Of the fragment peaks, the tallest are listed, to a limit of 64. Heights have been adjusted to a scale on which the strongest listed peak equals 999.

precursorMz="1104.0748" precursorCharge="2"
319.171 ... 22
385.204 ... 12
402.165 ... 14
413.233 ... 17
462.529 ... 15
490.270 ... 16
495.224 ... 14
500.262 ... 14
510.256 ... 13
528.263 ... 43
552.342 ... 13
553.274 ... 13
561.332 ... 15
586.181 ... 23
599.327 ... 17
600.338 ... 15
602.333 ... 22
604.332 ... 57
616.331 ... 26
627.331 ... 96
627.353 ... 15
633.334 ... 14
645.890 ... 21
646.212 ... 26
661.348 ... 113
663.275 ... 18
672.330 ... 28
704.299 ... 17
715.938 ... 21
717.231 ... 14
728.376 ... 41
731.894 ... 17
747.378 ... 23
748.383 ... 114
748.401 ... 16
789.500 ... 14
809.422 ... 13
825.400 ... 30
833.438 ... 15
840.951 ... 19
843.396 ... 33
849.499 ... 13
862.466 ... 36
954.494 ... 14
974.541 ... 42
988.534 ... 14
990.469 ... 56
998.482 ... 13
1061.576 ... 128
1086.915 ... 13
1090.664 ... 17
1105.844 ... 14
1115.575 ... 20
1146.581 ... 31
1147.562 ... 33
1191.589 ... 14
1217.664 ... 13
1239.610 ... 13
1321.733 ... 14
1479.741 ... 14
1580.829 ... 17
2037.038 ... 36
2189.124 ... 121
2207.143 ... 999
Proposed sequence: GLEIDVTDFK[Formyl]SLLSGNTELK - 90%
PTMs: formylation on K10; Elemental formula: C97H159N23O35; Calculated mass: 2206.1369 Da; Error: -0.8 ppm; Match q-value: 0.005; Observed mass: 2206.135 Da; Order taken from the database: G1-L2, N16-K20
Assignments: [(413.233, "b4"), (510.256, "b5-H2O"), (528.263, "b5"), (600.338, "y11-H2O(2+)"), (604.332, "y5"), (627.331, "b6"), (661.348, "y6"), (728.376, "b7"), (748.383, "y7"), (825.400, "b8-H2O"), (843.396, "b8"), (954.494, "y17(2+)"), (974.541, "y9"), (990.469, "b9"), (1061.576, "y10"), (1146.581, "b10"), (1217.664, "y11"), (1479.741, "y13"), (1580.829, "y14"), (2037.038, "y18"), (2207.143, "parent")]

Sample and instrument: The peptides result from digestion with trypsin. Precursors were fragmented using CID; instrument: timsTOF Pro.